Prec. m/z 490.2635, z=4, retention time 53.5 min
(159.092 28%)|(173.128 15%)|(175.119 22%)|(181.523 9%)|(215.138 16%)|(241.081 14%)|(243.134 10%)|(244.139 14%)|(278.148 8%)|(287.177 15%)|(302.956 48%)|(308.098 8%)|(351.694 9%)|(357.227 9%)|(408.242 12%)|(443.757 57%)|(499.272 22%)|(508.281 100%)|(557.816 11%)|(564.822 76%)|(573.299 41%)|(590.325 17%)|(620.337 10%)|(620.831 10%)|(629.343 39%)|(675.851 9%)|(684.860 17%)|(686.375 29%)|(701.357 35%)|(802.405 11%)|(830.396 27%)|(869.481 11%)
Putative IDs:
1. SRLSEQELEALELRER	high, 99%
Elemental formula: C81H140N26O30 | Monoisotopic mass: 1957.0229 Da | Mass error: +1.0 ppm | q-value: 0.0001 | Precursor neutral mass: 1957.025 Da
Peak labels: 175.119 y1 | 215.138 int. EL-CO | 243.134 int. EL | 244.139 b2 | 278.148 b5-H2O^2 | 287.177 y4^2 | 351.694 y5^2 | 357.227 b3 | 408.242 y6^2 | 443.757 y7^2 | 499.272 y8-H2O^2 | 508.281 y8^2 | 564.822 y9^2 | 573.299 b5 | 620.337 y10-H2O^2 | 620.831 y10-NH3^2 | 629.343 y10^2 | 684.860 y11-NH3^2 | 701.357 b6 | 802.405 a7 | 830.396 b7 | 869.481 y7-NH3

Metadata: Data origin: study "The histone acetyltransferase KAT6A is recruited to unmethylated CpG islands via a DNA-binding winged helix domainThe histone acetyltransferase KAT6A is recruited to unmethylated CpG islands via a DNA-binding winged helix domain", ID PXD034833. Biological source: Homo sapiens. Conditions of this sample: strain: HEK293; material: cells; extract: FLAG immunoprecipitation. The proteins had been digested by trypsin. Spectra were acquired by HCD fragmentation; the instrument was Q Exactive HF.